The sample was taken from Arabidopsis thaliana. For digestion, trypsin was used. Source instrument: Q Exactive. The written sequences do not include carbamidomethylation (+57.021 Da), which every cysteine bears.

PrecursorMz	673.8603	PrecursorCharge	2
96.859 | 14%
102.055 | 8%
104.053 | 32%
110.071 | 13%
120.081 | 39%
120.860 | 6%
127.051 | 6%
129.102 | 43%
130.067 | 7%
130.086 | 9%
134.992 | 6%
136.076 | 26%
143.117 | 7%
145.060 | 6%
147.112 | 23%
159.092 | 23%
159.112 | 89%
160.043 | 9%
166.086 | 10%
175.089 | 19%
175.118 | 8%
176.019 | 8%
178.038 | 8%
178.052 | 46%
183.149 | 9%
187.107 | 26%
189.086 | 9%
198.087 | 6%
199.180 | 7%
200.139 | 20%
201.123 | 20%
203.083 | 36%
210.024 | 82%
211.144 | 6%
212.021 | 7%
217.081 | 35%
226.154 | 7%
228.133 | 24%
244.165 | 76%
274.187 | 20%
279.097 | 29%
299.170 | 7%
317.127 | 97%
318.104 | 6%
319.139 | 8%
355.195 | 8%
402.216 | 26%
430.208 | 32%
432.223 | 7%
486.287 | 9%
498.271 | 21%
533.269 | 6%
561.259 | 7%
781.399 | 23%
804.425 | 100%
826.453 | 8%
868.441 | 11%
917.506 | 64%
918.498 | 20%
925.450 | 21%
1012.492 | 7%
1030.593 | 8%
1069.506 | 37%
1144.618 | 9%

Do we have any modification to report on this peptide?
No, nothing to report.

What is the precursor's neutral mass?
1345.706 Da = 2 × (m/z − 1.00728).

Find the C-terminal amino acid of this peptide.
Lysine, symbol K.

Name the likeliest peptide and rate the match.
MANLIGFNLEPK
Posterior probability: 0.99

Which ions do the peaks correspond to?
- 147.112: y1
- 244.165: y2
- 486.287: y4
- 804.425: y7
- 917.506: y8
- 1030.593: y9
- 1144.618: y10
- 203.083: b2
- 317.127: b3
- 430.208: b4
- 129.102: y1-H2O
- 130.086: y1-NH3
- 226.154: y2-H2O
- 355.195: y3-H2O
- 175.089: a2
- 402.216: a4
- 299.170: int(ANL)
- 319.139: int(GFN)
- 432.223: int(IGFN)
- 102.055: imm E
- 104.053: imm M
- 120.081: imm F

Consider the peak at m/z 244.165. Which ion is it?
Ion: y2. m/z: 244.165. Corresponds to the last 2 residues (PK), charge 1+.

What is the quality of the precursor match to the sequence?
theoretical_mz=673.8605; error=-0.3 ppm.

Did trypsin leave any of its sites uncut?
Count: 0.